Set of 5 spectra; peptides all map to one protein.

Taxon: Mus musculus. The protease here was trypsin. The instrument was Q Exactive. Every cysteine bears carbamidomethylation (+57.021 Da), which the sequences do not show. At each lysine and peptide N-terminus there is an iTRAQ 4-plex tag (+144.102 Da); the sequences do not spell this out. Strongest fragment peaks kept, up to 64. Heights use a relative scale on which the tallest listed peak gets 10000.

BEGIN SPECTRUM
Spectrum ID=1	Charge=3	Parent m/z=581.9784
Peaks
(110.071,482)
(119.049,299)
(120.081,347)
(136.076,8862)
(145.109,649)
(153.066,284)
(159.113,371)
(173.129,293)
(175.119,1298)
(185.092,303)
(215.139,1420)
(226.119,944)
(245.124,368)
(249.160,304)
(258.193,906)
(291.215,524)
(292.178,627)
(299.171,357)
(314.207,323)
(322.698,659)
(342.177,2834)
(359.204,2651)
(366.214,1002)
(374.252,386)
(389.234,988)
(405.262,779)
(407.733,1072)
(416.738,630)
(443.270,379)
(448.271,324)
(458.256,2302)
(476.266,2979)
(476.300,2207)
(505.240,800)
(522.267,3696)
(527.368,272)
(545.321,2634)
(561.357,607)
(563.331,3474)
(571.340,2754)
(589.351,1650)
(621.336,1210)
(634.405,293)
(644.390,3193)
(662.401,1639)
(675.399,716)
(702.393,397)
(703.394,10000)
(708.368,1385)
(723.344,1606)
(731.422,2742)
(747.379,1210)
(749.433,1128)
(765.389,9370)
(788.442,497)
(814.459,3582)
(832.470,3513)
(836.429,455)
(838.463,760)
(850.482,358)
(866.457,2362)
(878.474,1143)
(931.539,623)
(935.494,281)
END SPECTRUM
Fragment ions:
  136.076 Y immonium
  145.109 intact tag
  175.119 y1
  185.092 int. PS
  245.124 y2-NH3
  258.193 b1
  342.177 y3-NH3
  359.204 y3
  389.234 b2
  448.271 a3
  458.256 b3-H2O
  476.266 b3
  505.240 y4-NH3
  522.267 y4
  561.357 a4
  571.340 b4-H2O
  589.351 b4
  621.336 y5
  675.399 a5
  703.394 b5
  708.368 y6
  747.379 y7-H2O
  765.389 y7
  838.463 a6
  866.457 b6
  878.474 y8
Best hit: LMSINYLGSVYPSR (prob. 0.99)

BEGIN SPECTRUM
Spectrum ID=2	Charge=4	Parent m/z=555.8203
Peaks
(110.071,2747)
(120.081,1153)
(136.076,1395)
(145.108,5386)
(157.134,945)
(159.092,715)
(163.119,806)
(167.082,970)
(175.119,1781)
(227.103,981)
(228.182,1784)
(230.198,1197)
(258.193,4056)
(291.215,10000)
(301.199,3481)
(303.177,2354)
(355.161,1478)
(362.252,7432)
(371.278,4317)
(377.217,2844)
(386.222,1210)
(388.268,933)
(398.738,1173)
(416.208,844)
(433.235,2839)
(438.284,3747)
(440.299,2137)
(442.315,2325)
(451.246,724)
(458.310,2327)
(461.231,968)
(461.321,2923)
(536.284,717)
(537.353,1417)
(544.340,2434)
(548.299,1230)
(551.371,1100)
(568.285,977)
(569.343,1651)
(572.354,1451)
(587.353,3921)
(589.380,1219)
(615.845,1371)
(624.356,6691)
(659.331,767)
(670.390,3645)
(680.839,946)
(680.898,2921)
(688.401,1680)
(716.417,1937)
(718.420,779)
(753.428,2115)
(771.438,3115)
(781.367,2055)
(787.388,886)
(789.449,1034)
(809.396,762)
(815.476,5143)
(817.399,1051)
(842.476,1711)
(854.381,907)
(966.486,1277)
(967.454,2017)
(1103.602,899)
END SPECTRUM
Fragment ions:
  145.108 intact tag
  227.103 int. PE
  230.198 a1
  258.193 b1
  291.215 y1
  355.161 int. PEQ
  362.252 y2
  371.278 b2
  433.235 int. CK
  440.299 b3-H2O
  458.310 b3
  461.321 y3
  544.340 y7(2+)
  569.343 b4-H2O
  572.354 y4-NH3
  587.353 b4
  589.380 y4
  615.845 y8-NH3(2+)
  624.356 y8(2+)
  659.331 int. CKPE
  670.390 b5-H2O
  680.898 y9(2+)
  688.401 b5
  716.417 y10(2+)
  718.420 y5
  771.438 b6-H2O
  789.449 b6
  815.476 y6
  842.476 b7-H2O
Best hit: LISETTAICKPEQVAK (prob. 0.99)

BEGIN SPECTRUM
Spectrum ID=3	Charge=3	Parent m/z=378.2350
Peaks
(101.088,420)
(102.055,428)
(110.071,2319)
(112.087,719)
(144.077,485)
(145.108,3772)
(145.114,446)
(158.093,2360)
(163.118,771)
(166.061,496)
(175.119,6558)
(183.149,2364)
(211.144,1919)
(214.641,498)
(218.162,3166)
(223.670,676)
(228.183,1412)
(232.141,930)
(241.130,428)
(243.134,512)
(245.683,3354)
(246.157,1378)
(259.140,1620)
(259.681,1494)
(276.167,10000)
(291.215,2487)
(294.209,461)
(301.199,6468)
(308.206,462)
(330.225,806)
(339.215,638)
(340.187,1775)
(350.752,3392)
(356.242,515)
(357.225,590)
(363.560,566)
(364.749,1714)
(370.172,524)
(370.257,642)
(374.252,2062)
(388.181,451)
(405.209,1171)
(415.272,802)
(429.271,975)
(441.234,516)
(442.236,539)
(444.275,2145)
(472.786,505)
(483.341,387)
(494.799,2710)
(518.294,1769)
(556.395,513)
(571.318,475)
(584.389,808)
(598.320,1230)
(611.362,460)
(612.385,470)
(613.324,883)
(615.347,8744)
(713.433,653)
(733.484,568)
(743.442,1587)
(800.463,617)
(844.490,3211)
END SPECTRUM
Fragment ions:
  102.055 E immonium
  112.087 R-NH3 immonium
  145.108 intact tag
  158.093 y1-NH3
  175.119 y1
  183.149 int. PL-CO
  211.144 int. PL
  218.162 a1
  243.134 int. LE
  246.157 b1
  259.140 y2-NH3
  259.681 b2(2+)
  276.167 y2
  308.206 b3(2+)
  340.187 int. PLE
  364.749 b4(2+)
  370.257 int. KP
  388.181 y3-NH3
  405.209 y3
  429.271 b5(2+)
  441.234 int. PLET
  444.275 y6(2+)
  483.341 int. KPL
  518.294 y4
  598.320 y5-NH3
  612.385 int. KPLE
  615.347 y5
Best hit: TKPLETR (prob. 0.99)

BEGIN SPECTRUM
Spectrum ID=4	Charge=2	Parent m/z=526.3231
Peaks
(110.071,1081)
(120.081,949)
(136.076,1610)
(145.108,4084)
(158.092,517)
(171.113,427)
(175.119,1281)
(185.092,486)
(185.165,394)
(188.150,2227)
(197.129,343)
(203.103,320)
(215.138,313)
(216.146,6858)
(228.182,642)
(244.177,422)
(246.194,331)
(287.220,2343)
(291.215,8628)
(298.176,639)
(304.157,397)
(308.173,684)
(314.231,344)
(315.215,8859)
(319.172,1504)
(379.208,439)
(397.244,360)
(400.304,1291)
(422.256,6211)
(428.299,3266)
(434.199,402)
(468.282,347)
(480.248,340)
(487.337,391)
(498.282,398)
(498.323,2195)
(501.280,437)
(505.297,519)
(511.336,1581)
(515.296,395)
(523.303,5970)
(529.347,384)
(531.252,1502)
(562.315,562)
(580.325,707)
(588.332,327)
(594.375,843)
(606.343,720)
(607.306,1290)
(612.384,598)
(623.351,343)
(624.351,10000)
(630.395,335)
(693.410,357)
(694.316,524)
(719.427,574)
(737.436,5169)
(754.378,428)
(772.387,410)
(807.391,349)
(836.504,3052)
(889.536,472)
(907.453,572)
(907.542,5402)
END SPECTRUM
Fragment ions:
  145.108 intact tag
  185.092 int. TT-H2O
  188.150 a1
  197.129 int. IT-H2O
  203.103 int. TT
  215.138 int. IT
  216.146 b1
  287.220 a2
  291.215 y1
  315.215 b2
  400.304 a3
  422.256 y2
  428.299 b3
  505.297 y3-H2O
  511.336 b4-H2O
  523.303 y3
  529.347 b4
  606.343 y4-H2O
  612.384 b5-H2O
  624.351 y4
  630.395 b5
  719.427 y5-H2O
  737.436 y5
  836.504 y6
Best hit: AVITTMK (prob. 0.99)

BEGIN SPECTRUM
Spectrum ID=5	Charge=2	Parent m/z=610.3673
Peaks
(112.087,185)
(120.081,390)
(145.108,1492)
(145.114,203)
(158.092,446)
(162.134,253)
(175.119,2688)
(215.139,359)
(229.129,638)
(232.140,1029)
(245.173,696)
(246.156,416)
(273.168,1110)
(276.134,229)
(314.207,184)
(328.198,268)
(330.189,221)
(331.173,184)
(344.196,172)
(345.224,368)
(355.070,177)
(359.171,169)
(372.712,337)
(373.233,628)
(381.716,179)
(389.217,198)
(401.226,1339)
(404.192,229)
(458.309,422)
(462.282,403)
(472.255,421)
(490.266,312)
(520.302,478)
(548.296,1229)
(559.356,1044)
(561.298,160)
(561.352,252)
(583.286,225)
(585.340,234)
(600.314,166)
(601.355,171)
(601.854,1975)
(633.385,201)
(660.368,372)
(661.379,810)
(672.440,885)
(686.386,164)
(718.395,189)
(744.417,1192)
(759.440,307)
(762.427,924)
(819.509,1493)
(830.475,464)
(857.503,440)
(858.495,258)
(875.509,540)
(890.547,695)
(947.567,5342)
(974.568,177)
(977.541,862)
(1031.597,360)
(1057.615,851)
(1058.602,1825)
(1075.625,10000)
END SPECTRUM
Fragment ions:
  112.087 R-NH3 immonium
  120.081 F immonium
  145.108 intact tag
  158.092 y1-NH3
  175.119 y1
  215.139 int. IT
  229.129 y2-NH3
  245.173 a1
  246.156 y2
  273.168 b1
  276.134 int. GAF
  314.207 int. TLV
  328.198 y3-NH3
  330.189 b2
  345.224 y3
  373.233 a3
  389.217 int. GAFI
  401.226 b3
  458.309 y4
  520.302 a4
  548.296 b4
  559.356 y5
  601.854 p-NH3(2+)
  633.385 a5
  661.379 b5
  672.440 y6
  744.417 b6-H2O
  762.427 b6
  819.509 y7
  857.503 b7-H2O
  875.509 b7
  890.547 y8
  947.567 y9
Best hit: QGAFITLVAR (prob. 0.99)

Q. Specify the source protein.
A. 3-ketodihydrosphingosine reductase (Kdsr, Q6GV12).

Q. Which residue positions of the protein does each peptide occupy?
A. QGAFITLVAR (55-64), LMSINYLGSVYPSR (141-154), AVITTMK (155-161), TKPLETR (230-236), LISETTAICKPEQVAK (237-252).

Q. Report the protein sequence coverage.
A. 16%, that is 54 of 332 residues.